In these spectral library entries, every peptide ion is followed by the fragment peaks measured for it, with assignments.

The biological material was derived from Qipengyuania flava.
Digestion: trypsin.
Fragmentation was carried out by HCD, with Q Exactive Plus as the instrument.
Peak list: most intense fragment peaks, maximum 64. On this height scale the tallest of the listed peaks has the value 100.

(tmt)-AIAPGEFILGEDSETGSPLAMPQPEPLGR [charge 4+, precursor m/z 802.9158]
102.055	8	Imm-E
104.053	6	Imm-M
115.087	9	?
120.081	80	Imm-F
136.075	7	?
169.097	6	internal AP
175.119	12	y1
183.149	12	internal PL-CO
187.071	4	internal GE
198.123	6	internal PQ-CO
211.144	12	internal PL
226.118	27	internal PQ
227.103	5	internal PE
230.170	12	tag ion
233.164	5	?
282.181	17	internal IAP
284.122	11	internal PGE
298.140	13	?
301.208	6	b1
376.275	6	?
384.725	9	?
401.212	9	?
414.290	14	b2
425.250	6	y4-NH3
434.259	8	?
442.276	30	y4
447.247	10	y8 2+
458.260	16	?
459.273	8	?
485.328	47	b3
514.801	12	?
529.268	5	?
558.268	6	?
590.327	7	?
598.326	10	?
616.345	12	?
628.339	7	?
639.404	4	b5
658.302	5	?
660.360	7	?
668.371	62	y6
729.434	9	?
738.406	10	?
740.458	4	?
759.373	7	?
768.444	72	b6
772.413	5	?
830.417	17	?
858.482	4	?
887.514	6	a7
893.481	100	y8
915.512	76	b7
943.506	5	?
1018.467	20	?
1024.521	22	y9
1028.597	30	b8
1095.554	12	y10
1141.683	10	b9
1142.672	5	?
1179.645	10	?
1181.668	4	?
1305.698	19	y12
1315.602	5	?
1449.750	5	y14
Estimated confidence: 99%

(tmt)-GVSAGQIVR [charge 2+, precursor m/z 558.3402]
101.071	6	Imm-Q
110.071	43	?
112.087	6	Imm-R-NH3
116.070	6	?
120.080	3	?
122.071	10	?
136.076	13	?
142.097	5	?
158.092	18	y1-NH3
167.092	26	?
175.104	5	?
175.119	100	y1
175.156	5	?
183.149	4	?
186.087	4	?
188.159	5	?
227.103	3	?
230.169	58	tag ion
248.180	55	?
257.159	10	y2-NH3
261.665	13	?
270.670	11	?
273.210	4	?
274.187	5	y2
287.190	14	b1
301.177	6	?
301.207	13	?
306.159	16	?
344.250	4	?
358.265	13	a2
370.242	3	y3-NH3
372.243	10	?
376.274	11	?
386.260	16	b2
404.249	12	?
443.281	5	?
473.291	10	b3
480.282	12	?
486.325	4	?
487.304	3	?
525.301	5	?
536.618	33	?
536.953	32	?
537.287	13	?
538.797	3	?
544.324	12	b4
546.381	5	?
549.827	14	parent-NH3 2+
601.346	12	b5
618.367	4	?
625.833	4	?
651.843	4	?
701.407	5	a6
728.398	5	?
729.406	69	b6
731.407	4	?
757.433	3	?
758.388	4	?
829.481	5	y8
842.490	27	b7
886.506	9	?
941.542	16	?
957.544	17	?
958.552	60	?
Estimated confidence: 99%

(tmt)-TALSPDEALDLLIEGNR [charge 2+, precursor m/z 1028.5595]
112.087	4	Imm-R-NH3
114.277	5	?
114.286	16	?
114.332	8	?
114.342	20	?
114.388	5	?
114.397	10	?
158.092	5	y1-NH3
173.149	5	?
175.118	22	y1
175.156	9	?
230.170	59	tag ion
246.156	4	?
259.196	9	?
272.135	5	y2-NH3
287.191	8	?
303.222	15	a1
329.156	6	y3-NH3
331.217	42	b1
346.182	47	y3
374.260	14	a2
376.275	8	?
384.243	6	b2-H2O
402.254	74	b2
458.199	4	y4-NH3
472.254	5	?
475.225	11	y4
487.343	16	a3
507.769	10	?
514.342	4	?
515.338	78	b3
545.310	7	?
564.312	5	?
572.364	4	?
574.373	10	a4
584.356	7	b4-H2O
588.307	7	y5
602.370	76	b4
618.268	7	?
641.276	9	internal PDEALD
701.390	8	y6
786.458	4	?
814.470	100	y7
929.500	10	y8
943.493	14	b7
1006.552	6	?
1014.529	13	b8
1019.559	14	parent-H2O 2+
1020.054	27	parent-NH3 2+
1042.587	5	y9
1113.627	13	y10
1127.606	5	b9
1242.654	63	?
1355.730	7	b11
1357.707	8	y12
1454.745	47	y13
1468.815	9	b12
1541.779	30	y14
1654.854	11	y15
1725.902	12	y16
1826.941	7	?
1898.012	5	?
1899.003	17	?
1899.988	25	?
Estimated confidence: 99%

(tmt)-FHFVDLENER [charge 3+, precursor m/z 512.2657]
103.054	2	?
110.071	18	Imm-H
112.087	2	Imm-R-NH3
120.081	100	Imm-F
120.090	2	?
158.092	6	y1-NH3
159.092	10	?
169.134	3	?
175.119	22	y1
183.149	3	?
201.123	6	?
210.300	2	?
219.149	3	?
230.170	21	tag ion
243.153	2	?
243.654	20	?
257.652	19	b2 2+
302.667	2	?
317.192	3	?
331.184	7	b3 2+
343.252	3	?
349.243	7	a1
358.164	2	?
366.728	2	?
377.237	28	b1
379.207	8	?
401.180	2	y3-NH3
414.293	3	?
418.201	8	y3
418.250	4	?
438.233	12	b5 2+
446.245	19	?
447.243	2	?
454.275	22	?
486.302	13	a2
514.297	53	b2
518.276	4	?
528.368	2	?
547.246	10	y4
594.376	2	?
604.327	2	?
605.327	3	?
626.321	4	?
632.322	16	?
643.400	3	?
660.328	22	y5
661.351	7	?
690.325	2	?
775.354	34	y6
874.426	12	y7
1021.502	2	y8
1135.814	2	?
Estimated confidence: 99%

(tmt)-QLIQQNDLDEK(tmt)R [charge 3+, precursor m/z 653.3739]
101.071	19	Imm-Q
110.071	45	?
112.087	9	Imm-R-NH3
120.081	9	?
158.093	7	y1-NH3
175.119	42	y1
175.155	5	?
203.112	6	?
230.169	100	tag ion
248.180	38	?
266.692	44	y2 2+
276.166	19	?
301.243	10	?
318.668	16	?
329.236	19	?
331.211	44	y3 2+
339.233	5	?
358.228	34	b1
367.230	33	?
376.275	44	?
378.207	5	?
388.724	6	y4 2+
420.713	22	?
442.320	16	?
445.269	72	y5 2+
471.313	43	b2
477.323	40	?
513.745	64	?
532.373	5	y2
549.266	24	?
584.396	45	b3
608.357	34	?
632.871	8	?
636.329	20	?
641.807	10	?
647.700	27	parent-NH3 3+
661.411	6	y3
679.367	6	?
687.859	8	y9 2+
700.395	5	?
712.455	25	b4
736.422	33	?
744.403	16	y10 2+
756.446	8	?
800.948	22	y11 2+
801.440	7	?
856.464	15	?
862.460	15	?
863.451	20	?
864.476	9	?
867.471	6	?
869.526	6	?
892.488	20	b11 2+
893.488	28	?
900.499	38	?
900.999	48	?
901.495	73	?
976.546	7	?
1026.485	8	?
1069.578	31	b7
1101.566	6	y7-NH3
1297.688	10	b9
1357.668	9	y9-NH3
1393.375	6	?
Estimated confidence: 99%